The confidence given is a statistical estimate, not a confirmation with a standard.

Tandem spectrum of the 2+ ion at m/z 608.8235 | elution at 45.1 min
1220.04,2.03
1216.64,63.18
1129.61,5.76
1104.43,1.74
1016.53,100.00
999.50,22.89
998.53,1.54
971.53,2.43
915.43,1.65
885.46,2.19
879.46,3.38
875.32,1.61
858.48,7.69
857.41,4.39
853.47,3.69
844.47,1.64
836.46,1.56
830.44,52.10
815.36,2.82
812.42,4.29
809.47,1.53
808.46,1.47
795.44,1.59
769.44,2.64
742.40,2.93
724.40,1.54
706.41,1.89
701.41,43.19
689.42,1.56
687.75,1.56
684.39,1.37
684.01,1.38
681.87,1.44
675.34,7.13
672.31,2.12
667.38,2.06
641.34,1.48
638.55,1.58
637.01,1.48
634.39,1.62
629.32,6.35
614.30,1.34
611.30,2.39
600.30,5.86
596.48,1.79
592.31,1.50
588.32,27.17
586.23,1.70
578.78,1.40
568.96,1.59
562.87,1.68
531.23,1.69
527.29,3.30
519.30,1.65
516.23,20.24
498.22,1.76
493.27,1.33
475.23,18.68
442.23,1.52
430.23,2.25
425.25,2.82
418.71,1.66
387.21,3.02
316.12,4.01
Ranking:
1. SIWEILHRY [99%]
PTMs: none
Chemical formula: C58H85N15O14
Error: -6.2 ppm
Matched intensity: 79%
Backbone bonds with an ion: 7 of 8
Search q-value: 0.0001
From protein: Cytochrome b5 domain-containing protein 1 (CYB5D1, Q6P9G0)
Protein's organism: Homo sapiens
Stretches of unproven order: R8-Y9
Peak identities: 316.12 (WE internal), 387.21 (b3), 475.23 (y3), 493.27 (EILH internal), 516.23 (b4), 588.32 (y4), 600.30 (precursor-17(2+)), 611.30 (b5-18), 629.32 (b5), 701.41 (y5), 724.40 (b6-18), 742.40 (b6), 830.44 (y6), 879.46 (b7), 999.50 (y7-17), 1016.53 (y7), 1129.61 (y8), 1216.64 (precursor)

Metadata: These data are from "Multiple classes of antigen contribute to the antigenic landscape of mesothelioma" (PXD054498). Species sampled: Homo sapiens. Conditions of this sample: material: pleural effusion cells; clinical group: epithelioid malignant pleural mesothelioma; extract: HLA class I peptides (W6/32 immunoprecipitation). The peptides were analyzed without enzymatic digestion. MS/MS acquired on Bruker Daltonics timsTOF series.